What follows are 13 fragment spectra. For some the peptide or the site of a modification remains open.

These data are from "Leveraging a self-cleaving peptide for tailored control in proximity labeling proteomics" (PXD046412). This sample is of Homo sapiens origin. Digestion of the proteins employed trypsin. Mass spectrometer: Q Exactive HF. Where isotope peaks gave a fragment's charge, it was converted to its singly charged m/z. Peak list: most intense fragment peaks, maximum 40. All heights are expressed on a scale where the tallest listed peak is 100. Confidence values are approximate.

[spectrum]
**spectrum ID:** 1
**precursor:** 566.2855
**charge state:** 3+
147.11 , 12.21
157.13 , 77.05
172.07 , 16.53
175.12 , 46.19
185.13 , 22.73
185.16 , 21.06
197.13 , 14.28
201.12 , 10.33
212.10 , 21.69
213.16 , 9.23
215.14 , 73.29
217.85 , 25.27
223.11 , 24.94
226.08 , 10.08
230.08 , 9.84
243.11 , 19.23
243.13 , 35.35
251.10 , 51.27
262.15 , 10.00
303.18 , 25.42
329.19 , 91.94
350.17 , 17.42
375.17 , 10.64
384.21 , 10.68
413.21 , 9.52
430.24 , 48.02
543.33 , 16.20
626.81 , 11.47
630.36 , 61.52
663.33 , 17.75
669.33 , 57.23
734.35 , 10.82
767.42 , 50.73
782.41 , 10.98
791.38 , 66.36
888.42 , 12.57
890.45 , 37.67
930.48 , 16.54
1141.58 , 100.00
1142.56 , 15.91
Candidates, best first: {"ALNGAEPNYHSLPSAR": "firm, 99%"}
PTMs: none | Source protein: Ragulator complex protein LAMTOR1 (LAMTOR1, Q6IAA8) | Position in protein: 32-47 | Organism: Homo sapiens
Assigned peaks: 157.13: a2 | 175.12: y1 | 185.13: b2 | 243.11: int. NGA | 375.17: int. PNY | 384.21: y7^2+ | 413.21: y4-NH3 | 430.24: y4 | 543.33: y5 | 626.81: y11-H2O^2+ | 630.36: y6 | 767.42: y7 | 930.48: y8 | 1141.58: y10

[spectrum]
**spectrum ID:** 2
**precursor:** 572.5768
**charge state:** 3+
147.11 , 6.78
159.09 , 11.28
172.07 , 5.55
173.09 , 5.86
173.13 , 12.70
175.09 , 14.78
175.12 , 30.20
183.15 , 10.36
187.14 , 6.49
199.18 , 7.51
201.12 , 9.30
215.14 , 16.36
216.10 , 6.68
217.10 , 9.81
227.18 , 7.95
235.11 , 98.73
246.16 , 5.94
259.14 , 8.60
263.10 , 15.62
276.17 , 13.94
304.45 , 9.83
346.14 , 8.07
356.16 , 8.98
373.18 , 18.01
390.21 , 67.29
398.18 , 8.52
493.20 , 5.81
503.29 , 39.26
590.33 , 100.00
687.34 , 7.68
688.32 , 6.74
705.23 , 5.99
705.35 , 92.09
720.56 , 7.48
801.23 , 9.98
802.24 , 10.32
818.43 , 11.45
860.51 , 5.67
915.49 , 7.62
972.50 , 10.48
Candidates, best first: no confident match

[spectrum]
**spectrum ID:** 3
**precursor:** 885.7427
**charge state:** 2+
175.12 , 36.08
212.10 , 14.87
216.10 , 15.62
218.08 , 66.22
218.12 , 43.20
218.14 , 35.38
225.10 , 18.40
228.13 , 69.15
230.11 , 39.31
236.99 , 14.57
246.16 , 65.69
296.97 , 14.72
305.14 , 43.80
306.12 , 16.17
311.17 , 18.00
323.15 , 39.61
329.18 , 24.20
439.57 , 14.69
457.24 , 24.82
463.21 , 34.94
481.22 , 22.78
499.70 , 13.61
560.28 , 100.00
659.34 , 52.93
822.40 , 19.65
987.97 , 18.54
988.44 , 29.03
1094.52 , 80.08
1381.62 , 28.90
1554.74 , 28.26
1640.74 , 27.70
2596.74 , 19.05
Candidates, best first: unassigned

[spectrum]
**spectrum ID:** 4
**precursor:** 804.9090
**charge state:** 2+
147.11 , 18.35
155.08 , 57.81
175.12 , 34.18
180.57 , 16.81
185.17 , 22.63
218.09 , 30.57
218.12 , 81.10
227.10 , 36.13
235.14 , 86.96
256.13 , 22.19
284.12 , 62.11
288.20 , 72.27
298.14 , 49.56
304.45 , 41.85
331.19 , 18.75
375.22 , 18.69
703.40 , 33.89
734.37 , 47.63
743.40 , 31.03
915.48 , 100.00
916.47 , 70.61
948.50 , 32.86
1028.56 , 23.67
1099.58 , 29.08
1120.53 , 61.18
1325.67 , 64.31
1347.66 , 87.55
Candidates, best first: unassigned

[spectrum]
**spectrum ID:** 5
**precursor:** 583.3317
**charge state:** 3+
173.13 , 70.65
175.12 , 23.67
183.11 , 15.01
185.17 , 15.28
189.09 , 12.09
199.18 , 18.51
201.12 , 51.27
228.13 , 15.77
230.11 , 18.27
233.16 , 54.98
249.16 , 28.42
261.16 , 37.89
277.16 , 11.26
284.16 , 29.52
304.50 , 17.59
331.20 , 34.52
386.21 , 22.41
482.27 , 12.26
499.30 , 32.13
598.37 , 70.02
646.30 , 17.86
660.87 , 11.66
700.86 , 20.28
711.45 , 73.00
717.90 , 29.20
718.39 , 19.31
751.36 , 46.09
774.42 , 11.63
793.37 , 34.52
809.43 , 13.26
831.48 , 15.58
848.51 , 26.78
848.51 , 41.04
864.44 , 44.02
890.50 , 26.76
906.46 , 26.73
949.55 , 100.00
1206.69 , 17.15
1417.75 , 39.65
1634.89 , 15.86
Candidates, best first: unassigned

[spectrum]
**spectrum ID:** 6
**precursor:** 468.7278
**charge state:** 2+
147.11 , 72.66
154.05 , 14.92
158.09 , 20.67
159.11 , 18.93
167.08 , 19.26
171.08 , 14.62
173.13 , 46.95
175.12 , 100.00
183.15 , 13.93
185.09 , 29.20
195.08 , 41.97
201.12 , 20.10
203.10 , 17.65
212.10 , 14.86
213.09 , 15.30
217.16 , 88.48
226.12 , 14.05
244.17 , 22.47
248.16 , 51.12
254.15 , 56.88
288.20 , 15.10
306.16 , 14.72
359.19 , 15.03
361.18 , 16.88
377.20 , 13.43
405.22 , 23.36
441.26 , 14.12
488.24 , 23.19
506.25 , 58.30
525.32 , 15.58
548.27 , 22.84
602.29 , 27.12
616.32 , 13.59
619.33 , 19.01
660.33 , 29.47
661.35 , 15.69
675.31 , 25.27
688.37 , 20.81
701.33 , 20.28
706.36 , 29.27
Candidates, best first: {"ETSLEETK": "good, 95%"}
PTMs: none | Source protein: E3 ubiquitin-protein ligase HUWE1 (HUWE1, Q7Z6Z7) | Position in protein: 1734-1741 | Organism: Homo sapiens
Assigned peaks: 147.11: y1 | 203.10: a2 | 213.09: b2-H2O | 248.16: y2 | 359.19: y3-H2O | 377.20: y3 | 488.24: y4-H2O | 506.25: y4 | 619.33: y5 | 706.36: y6

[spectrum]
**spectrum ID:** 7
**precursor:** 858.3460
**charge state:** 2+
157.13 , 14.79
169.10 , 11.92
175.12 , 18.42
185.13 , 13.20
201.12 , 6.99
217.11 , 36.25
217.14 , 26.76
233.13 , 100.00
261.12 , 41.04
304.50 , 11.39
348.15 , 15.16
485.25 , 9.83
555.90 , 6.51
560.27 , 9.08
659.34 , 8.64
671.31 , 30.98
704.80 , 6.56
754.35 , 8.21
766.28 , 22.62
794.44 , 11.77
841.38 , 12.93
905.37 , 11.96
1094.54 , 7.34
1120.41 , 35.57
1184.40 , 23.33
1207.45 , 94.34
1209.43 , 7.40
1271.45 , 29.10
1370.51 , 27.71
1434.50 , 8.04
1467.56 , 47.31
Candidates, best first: none found

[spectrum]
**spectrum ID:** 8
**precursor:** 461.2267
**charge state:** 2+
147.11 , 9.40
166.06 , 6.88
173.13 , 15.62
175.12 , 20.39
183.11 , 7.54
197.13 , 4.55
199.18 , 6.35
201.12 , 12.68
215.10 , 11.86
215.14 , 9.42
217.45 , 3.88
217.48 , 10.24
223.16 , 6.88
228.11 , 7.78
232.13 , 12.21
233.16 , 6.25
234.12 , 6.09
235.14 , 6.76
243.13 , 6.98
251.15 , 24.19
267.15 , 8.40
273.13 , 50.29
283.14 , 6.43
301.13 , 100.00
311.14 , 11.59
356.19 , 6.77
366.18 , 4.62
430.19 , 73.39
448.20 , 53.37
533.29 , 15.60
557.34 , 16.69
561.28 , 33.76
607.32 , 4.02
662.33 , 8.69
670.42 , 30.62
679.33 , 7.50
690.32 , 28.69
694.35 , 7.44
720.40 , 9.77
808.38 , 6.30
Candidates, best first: unassigned

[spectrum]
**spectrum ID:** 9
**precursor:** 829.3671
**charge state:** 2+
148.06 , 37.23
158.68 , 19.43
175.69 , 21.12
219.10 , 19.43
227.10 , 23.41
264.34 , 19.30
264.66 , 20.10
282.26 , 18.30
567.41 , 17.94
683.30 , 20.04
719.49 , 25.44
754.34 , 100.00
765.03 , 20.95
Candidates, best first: no reliable match

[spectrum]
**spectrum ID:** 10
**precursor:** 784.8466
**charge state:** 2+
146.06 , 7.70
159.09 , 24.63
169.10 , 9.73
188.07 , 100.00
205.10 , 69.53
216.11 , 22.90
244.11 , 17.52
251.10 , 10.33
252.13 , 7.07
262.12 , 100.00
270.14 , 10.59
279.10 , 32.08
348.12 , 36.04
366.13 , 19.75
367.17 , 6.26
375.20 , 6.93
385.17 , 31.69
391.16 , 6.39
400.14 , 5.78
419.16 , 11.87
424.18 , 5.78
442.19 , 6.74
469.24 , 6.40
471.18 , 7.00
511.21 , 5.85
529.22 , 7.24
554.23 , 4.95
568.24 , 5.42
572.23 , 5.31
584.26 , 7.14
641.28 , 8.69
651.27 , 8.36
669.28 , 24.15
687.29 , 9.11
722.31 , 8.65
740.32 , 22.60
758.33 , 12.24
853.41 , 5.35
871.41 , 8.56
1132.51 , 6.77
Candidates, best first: unknown

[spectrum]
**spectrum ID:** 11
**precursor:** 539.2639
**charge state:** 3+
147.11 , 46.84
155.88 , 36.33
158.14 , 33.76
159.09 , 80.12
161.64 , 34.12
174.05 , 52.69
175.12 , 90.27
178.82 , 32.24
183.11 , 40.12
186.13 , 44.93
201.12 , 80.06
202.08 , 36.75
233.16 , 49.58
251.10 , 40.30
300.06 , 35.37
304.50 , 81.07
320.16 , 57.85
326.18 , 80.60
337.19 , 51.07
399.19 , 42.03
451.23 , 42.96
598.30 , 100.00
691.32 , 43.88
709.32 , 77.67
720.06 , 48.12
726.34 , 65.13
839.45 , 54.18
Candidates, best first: no reliable match

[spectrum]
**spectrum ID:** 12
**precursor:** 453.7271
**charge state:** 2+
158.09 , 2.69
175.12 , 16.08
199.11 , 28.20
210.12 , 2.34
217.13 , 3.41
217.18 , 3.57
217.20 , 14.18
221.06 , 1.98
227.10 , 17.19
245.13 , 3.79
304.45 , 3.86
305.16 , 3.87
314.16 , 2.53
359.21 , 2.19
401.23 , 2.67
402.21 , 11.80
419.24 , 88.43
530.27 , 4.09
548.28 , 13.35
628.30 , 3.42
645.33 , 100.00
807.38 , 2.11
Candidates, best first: unidentified

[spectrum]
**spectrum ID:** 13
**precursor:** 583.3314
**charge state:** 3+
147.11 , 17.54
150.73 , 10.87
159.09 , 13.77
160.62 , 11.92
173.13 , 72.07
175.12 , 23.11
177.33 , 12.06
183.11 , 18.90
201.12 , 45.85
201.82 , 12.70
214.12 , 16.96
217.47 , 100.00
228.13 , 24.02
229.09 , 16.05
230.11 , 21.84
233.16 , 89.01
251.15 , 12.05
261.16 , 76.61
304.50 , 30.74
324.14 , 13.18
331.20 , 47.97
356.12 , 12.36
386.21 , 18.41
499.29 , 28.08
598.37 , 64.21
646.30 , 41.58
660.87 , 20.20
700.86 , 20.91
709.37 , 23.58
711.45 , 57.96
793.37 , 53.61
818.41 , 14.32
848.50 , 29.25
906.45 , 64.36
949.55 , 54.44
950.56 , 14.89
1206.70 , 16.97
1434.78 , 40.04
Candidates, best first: not identified